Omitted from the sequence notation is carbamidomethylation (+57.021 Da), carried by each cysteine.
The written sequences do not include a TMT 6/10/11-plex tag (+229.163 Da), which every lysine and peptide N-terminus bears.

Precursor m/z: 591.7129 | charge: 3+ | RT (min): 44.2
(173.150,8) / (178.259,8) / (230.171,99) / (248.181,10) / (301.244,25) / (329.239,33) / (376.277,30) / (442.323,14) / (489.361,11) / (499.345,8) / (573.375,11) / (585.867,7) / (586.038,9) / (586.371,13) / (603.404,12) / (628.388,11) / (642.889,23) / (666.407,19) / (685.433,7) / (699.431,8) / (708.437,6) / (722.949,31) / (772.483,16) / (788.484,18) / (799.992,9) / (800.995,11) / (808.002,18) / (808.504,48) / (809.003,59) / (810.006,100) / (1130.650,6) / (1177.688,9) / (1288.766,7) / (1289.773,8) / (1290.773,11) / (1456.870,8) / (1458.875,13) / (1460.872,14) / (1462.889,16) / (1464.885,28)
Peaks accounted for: 230.171 -> tag ion, 301.244 -> a1+, 329.239 -> b1+, 376.277 -> y1+, 442.323 -> b2+, 489.361 -> y2+, 499.345 -> b3+, 573.375 -> y6++, 585.867 -> b7++, 586.038 -> precursor-NH3+++, 586.371 -> y3-NH3+, 603.404 -> y3+, 628.388 -> b4+, 642.889 -> b8++, 666.407 -> y8++, 699.431 -> b9++, 722.949 -> y9++, 788.484 -> y5+
Peptide: VLGEKGQNIK
Probability: 0.99
Modifications: only the fixed ones | Formula: C71[13C]12H144N17[15N]3O21 | Monoisotopic mass: 1772.1129 Da | Precursor mass error: +2.3 ppm | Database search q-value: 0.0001 | Order taken from the database: G6-Q7

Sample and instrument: Organism of origin: Cricetulus griseus. Sample conditions: tmt channels: CHO-K1-IgG cells, CHL-YN-IgG cells, lung tissue (triplicates); fraction: 24. The protease used was trypsin. Instrument = Orbitrap Fusion Lumos; fragmentation = HCD.